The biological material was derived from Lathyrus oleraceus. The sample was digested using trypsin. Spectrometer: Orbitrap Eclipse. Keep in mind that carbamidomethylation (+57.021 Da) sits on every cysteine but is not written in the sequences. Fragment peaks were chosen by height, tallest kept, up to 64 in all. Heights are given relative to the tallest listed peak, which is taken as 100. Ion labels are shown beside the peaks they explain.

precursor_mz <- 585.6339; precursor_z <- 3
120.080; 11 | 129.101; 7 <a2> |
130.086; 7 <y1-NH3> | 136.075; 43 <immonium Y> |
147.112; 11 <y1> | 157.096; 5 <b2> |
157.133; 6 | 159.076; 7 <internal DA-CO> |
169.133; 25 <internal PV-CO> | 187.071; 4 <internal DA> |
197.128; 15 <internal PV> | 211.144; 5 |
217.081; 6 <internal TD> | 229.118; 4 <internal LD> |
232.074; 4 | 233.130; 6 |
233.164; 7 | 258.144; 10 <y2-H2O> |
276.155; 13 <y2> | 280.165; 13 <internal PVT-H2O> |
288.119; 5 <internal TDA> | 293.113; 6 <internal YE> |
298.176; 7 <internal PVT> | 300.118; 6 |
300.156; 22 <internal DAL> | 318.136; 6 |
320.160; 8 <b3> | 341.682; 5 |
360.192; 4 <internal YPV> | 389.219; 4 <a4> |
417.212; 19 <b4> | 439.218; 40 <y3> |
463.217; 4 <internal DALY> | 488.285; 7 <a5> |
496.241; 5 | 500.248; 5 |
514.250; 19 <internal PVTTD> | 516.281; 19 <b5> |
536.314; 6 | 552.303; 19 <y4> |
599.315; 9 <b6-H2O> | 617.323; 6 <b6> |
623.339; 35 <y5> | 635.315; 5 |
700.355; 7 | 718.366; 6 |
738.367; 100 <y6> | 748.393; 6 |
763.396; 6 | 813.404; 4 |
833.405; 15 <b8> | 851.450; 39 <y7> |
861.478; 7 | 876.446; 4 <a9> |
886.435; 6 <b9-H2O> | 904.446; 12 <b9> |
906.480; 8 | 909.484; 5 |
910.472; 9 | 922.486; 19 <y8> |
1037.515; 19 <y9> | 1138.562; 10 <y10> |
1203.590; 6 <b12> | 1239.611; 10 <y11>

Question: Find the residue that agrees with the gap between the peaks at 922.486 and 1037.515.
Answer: The distance between the peaks is 115.029, which fits the residue mass of aspartate (D), 115.027.

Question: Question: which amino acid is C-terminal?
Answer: Lysine, symbol K.

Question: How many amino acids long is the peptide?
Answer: Number of residues: 16.

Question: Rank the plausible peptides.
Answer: VGYPVTTDALDALYEK (prob. 0.99)

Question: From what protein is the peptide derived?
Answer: Dihydrolipoamide acetyltransferase component of pyruvate dehydrogenase complex (KIW84_066128, A0A9D4WGX6, Pisum sativum), residues 288 to 303.